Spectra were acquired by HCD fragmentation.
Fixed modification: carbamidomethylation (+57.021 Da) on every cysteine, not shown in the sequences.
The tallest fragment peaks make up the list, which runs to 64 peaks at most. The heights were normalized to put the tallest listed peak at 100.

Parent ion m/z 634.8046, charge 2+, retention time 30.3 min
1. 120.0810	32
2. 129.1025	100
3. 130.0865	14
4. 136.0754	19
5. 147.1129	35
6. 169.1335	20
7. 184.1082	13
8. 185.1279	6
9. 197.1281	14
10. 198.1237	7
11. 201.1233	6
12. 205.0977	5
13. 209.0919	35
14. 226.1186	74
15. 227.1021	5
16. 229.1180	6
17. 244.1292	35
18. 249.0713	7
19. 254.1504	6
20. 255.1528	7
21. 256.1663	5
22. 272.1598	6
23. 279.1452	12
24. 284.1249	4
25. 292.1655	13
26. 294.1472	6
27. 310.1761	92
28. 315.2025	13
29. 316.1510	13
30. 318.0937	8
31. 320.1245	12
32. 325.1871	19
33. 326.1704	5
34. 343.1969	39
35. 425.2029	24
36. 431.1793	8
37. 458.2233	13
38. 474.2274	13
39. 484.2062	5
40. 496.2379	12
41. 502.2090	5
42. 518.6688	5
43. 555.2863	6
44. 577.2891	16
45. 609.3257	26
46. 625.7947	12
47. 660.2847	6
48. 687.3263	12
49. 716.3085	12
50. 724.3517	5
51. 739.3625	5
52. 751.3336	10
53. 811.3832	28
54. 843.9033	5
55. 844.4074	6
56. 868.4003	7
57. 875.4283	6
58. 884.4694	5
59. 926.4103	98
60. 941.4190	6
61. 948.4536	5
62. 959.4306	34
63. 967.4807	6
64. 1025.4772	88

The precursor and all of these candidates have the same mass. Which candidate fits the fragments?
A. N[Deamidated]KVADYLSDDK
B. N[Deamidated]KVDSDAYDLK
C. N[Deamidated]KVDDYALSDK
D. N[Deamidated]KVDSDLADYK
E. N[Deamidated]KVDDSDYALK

D, peptide N[Deamidated]KVDSDLADYK.

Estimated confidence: 99%
Fragment assignments: 129.1025 (y1-18), 130.0865 (y1-17), 136.0754 (imm(Y)), 147.1129 (y1), 185.1279 (internal LA), 201.1233 (internal DL-28), 226.1186 (b2-18), 227.1021 (b2-17), 229.1180 (internal DL), 244.1292 (b2), 292.1655 (y2-18), 310.1761 (y2), 315.2025 (a3), 316.1510 (internal SDL), 318.0937 (internal DSD), 325.1871 (b3-18), 326.1704 (b3-17), 343.1969 (b3), 425.2029 (y3), 431.1793 (internal DSDL), 458.2233 (b4), 496.2379 (y4), 577.2891 (y10^2), 609.3257 (y5), 625.7947 (prec-18^2), 660.2847 (b6), 724.3517 (y6), 811.3832 (y7), 844.4074 (b8), 926.4103 (y8), 941.4190 (b9-18), 959.4306 (b9), 1025.4772 (y9)